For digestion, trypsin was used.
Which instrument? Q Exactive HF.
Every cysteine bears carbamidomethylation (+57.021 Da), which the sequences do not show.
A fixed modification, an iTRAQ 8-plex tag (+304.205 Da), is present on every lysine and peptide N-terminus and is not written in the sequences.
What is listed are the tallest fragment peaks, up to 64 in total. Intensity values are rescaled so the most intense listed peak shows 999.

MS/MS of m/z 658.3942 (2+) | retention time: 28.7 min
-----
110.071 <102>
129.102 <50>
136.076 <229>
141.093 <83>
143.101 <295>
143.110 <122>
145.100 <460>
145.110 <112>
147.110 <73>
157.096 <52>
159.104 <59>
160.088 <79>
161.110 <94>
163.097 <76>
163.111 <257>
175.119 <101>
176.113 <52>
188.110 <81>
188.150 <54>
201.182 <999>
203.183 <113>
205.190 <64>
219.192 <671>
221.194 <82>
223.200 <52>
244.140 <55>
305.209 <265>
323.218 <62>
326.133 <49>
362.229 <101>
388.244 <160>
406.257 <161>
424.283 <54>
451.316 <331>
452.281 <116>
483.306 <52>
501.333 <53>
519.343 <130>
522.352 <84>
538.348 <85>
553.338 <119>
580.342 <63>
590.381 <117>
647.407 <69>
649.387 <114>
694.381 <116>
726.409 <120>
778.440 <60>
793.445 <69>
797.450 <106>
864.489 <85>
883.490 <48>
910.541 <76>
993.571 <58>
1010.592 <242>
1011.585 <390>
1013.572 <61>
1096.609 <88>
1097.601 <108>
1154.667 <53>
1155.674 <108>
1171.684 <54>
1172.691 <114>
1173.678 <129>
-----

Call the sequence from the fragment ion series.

From precursor m/z 658.3942 and charge 2+, the neutral mass comes to 1314.774 Da.

y series read C-terminus first; origin at water plus a proton (19.018):
y1 451.316: +432.298 = K(+304.21)
y2 538.348: +87.032 = S
y4 726.409: +188.061 = a gap that may be G + M, or S + T (this step gives no order)
y5 797.450: +71.041 = A
y6 910.541: +113.091 = L/I
Delta mass, final y ion to intact peptide (MH+): 405.24 = T with the terminal +304.21

Series: b; read from: N-terminus; start: a proton (1.007):
b1 406.257: +405.250 = T with the terminal +304.21
b2 519.343: +113.086 = L/I
b3 590.381: +71.038 = A
b4 647.407: +57.026 = G
b5 778.440: +131.033 = M
Remaining mass between the last b ion and MH+ - H2O: 519.33 = a gap that may be K(+304.21) + S (this step gives no order)

Calculated mass 1314.779 Da; matched peptide TLAGMSK. The masses do not tell L from I, so that choice is not read from the ladders.

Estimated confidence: 99%
Annotated peaks:
m/z 451.32: y1
m/z 538.35: y2
m/z 726.41: y4
m/z 797.45: y5
m/z 910.54: y6
m/z 406.26: b1
m/z 519.34: b2
m/z 590.38: b3
m/z 647.41: b4
m/z 778.44: b5
m/z 501.33: b2-H2O
m/z 649.39: p-H2O(2+)
m/z 305.21: whole tag